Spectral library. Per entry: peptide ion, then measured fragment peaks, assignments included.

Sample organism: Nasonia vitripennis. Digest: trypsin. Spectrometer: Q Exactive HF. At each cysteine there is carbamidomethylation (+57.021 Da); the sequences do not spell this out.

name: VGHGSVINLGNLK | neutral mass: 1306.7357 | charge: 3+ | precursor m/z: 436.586
| ProductMz | RA | label |
| ----- | ----- | ----- |
| 100.112 | 260 |  |
| 110.071 | 715 | immonium H |
| 120.081 | 648 |  |
| 129.102 | 605 | a2 |
| 130.086 | 218 | y1-17 |
| 136.075 | 583 |  |
| 147.112 | 459 | y1 |
| 157.133 | 122 |  |
| 172.072 | 137 | internal GN |
| 175.119 | 315 |  |
| 195.087 | 120 | internal GH |
| 200.139 | 232 | internal IN-28 |
| 223.107 | 125 |  |
| 228.134 | 199 | internal IN |
| 244.165 | 274 |  |
| 255.144 | 350 |  |
| 260.196 | 242 | y2 |
| 285.158 | 165 |  |
| 294.153 | 213 | b3 |
| 311.686 | 182 |  |
| 312.671 | 125 |  |
| 322.150 | 144 |  |
| 343.690 | 354 |  |
| 402.243 | 164 |  |
| 420.197 | 227 | b5-18 |
| 431.260 | 917 | y4 |
| 438.208 | 303 | b5 |
| 509.282 | 232 | a6 |
| 519.267 | 726 | b6-18 |
| 537.278 | 1000 | b6 |
| 544.346 | 491 | y5 |
| 549.314 | 507 |  |
| 599.401 | 133 |  |
| 627.396 | 329 |  |
| 641.359 | 517 | y6-17 |
| 650.358 | 229 | b7 |
| 658.387 | 820 | y6 |
| 686.371 | 119 |  |
| 743.441 | 236 |  |
| 764.404 | 260 | b8 |
Estimated confidence: 99%

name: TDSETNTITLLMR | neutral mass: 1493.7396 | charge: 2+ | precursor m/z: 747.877
| ProductMz | RA | label |
| ----- | ----- | ----- |
| 110.071 | 70 |  |
| 120.080 | 107 |  |
| 129.065 | 104 |  |
| 129.102 | 141 |  |
| 136.076 | 107 |  |
| 171.076 | 226 |  |
| 175.119 | 321 | y1 |
| 185.092 | 68 |  |
| 185.164 | 78 |  |
| 189.087 | 384 | a2 |
| 199.070 | 115 | b2-18 |
| 216.098 | 102 | internal TN |
| 217.081 | 957 | b2 |
| 286.103 | 252 | b3-18 |
| 300.118 | 117 | internal SET-18 |
| 304.113 | 248 | b3 |
| 306.158 | 288 | y2 |
| 318.129 | 114 | internal SET |
| 387.151 | 115 |  |
| 397.134 | 78 |  |
| 415.145 | 274 | b4-18 |
| 419.242 | 337 | y3 |
| 433.154 | 144 | b4 |
| 498.180 | 86 |  |
| 516.192 | 127 | b5-18 |
| 532.326 | 253 | y4 |
| 534.203 | 66 | b5 |
| 630.831 | 78 | y11-18(2+) |
| 633.374 | 1000 | y5 |
| 731.285 | 73 | b7-18 |
| 847.507 | 639 | y7 |
| 943.544 | 112 | y8-18 |
| 944.524 | 180 | y8-17 |
| 961.547 | 898 | y8 |
| 1044.589 | 110 | y9-18 |
| 1045.572 | 223 | y9-17 |
| 1062.596 | 946 | y9 |
| 1191.635 | 248 | y10 |
| 1261.643 | 96 | y11-17 |
| 1278.671 | 344 | y11 |
Estimated confidence: 99%

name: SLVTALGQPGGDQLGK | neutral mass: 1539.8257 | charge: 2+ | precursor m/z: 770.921
| ProductMz | RA | label |
| ----- | ----- | ----- |
| 110.071 | 393 |  |
| 120.081 | 403 |  |
| 129.102 | 866 | y1-18 |
| 130.086 | 304 | y1-17 |
| 136.075 | 1000 |  |
| 147.113 | 542 | y1 |
| 169.133 | 313 |  |
| 171.112 | 118 | internal LG |
| 173.128 | 413 | a2 |
| 175.118 | 213 |  |
| 186.123 | 226 | y2-18 |
| 197.128 | 109 |  |
| 200.103 | 202 |  |
| 201.123 | 682 | b2 |
| 204.134 | 390 | y2 |
| 215.137 | 106 |  |
| 244.164 | 277 |  |
| 265.117 | 220 |  |
| 293.112 | 179 |  |
| 300.192 | 219 | b3 |
| 355.197 | 212 |  |
| 383.227 | 118 | b4-18 |
| 394.140 | 205 |  |
| 436.254 | 205 |  |
| 454.264 | 464 | b5-18 |
| 464.249 | 257 |  |
| 472.277 | 236 | b5 |
| 674.347 | 95 | y7 |
| 738.341 | 218 |  |
| 753.377 | 117 |  |
| 817.464 | 234 |  |
| 827.395 | 296 |  |
| 858.499 | 113 |  |
| 882.435 | 122 | y9-17 |
| 883.446 | 122 | y9-17+i |
| 956.477 | 906 | y10 |
| 1069.564 | 386 | y11 |
| 1077.522 | 104 |  |
| 1140.600 | 119 | y12 |
| 1241.642 | 347 | y13 |
Estimated confidence: 99%

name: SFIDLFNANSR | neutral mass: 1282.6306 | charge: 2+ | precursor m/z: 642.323
| ProductMz | RA | label |
| ----- | ----- | ----- |
| 110.071 | 31 |  |
| 120.081 | 226 | immonium F |
| 129.102 | 69 |  |
| 136.075 | 58 |  |
| 147.112 | 34 |  |
| 162.091 | 42 |  |
| 175.119 | 76 | y1 |
| 183.149 | 48 |  |
| 199.181 | 115 |  |
| 201.123 | 70 | internal ID-28 |
| 207.112 | 1000 | a2 |
| 211.144 | 39 |  |
| 227.175 | 46 |  |
| 229.117 | 126 | internal ID |
| 233.164 | 78 | internal FI-28 |
| 235.107 | 700 | b2 |
| 261.159 | 35 | internal FI |
| 262.152 | 40 | y2 |
| 298.139 | 41 |  |
| 303.171 | 56 |  |
| 330.180 | 29 | b3-18 |
| 342.201 | 46 | internal IDL |
| 348.192 | 58 | b3 |
| 376.189 | 102 | internal FID |
| 445.206 | 103 | b4-18 |
| 447.231 | 118 | y4 |
| 463.218 | 149 | b4 |
| 544.247 | 40 | y5-17 |
| 558.288 | 29 | b5-18 |
| 561.272 | 377 | y5 |
| 691.311 | 30 | y6-17 |
| 708.341 | 708 | y6 |
| 821.426 | 377 | y7 |
| 837.421 | 53 | b7 |
| 918.437 | 31 | y8-18 |
| 919.422 | 64 | y8-17 |
| 936.452 | 870 | y8 |
| 938.447 | 57 |  |
| 1049.538 | 368 | y9 |
| 1146.617 | 30 |  |
Estimated confidence: 99%

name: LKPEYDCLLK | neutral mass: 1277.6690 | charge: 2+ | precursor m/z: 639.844
| ProductMz | RA | label |
| ----- | ----- | ----- |
| 101.071 | 40 |  |
| 102.055 | 22 | immonium E |
| 110.072 | 104 |  |
| 120.081 | 151 |  |
| 129.102 | 1000 | y1-18 |
| 130.086 | 52 | y1-17 |
| 136.075 | 166 | immonium Y |
| 147.113 | 134 | y1 |
| 157.133 | 41 |  |
| 175.119 | 127 |  |
| 185.128 | 35 |  |
| 185.165 | 22 |  |
| 187.144 | 85 |  |
| 199.108 | 22 |  |
| 201.123 | 49 |  |
| 215.139 | 45 |  |
| 227.103 | 18 |  |
| 240.134 | 38 |  |
| 242.186 | 94 | b2 |
| 246.123 | 55 |  |
| 246.180 | 22 |  |
| 247.106 | 22 |  |
| 247.144 | 45 |  |
| 274.118 | 91 |  |
| 302.505 | 24 |  |
| 393.251 | 18 |  |
| 394.211 | 44 |  |
| 403.160 | 62 |  |
| 519.252 | 146 | y8(2+) |
| 583.299 | 21 | y9(2+) |
| 631.346 | 46 | b5 |
| 778.307 | 40 | internal PEYDCL |
| 811.396 | 76 | y6 |
| 825.499 | 122 |  |
| 826.491 | 50 |  |
| 846.431 | 21 |  |
| 920.415 | 20 |  |
| 940.436 | 40 | y7 |
| 1037.496 | 411 | y8 |
| 1064.510 | 44 |  |
Estimated confidence: 99%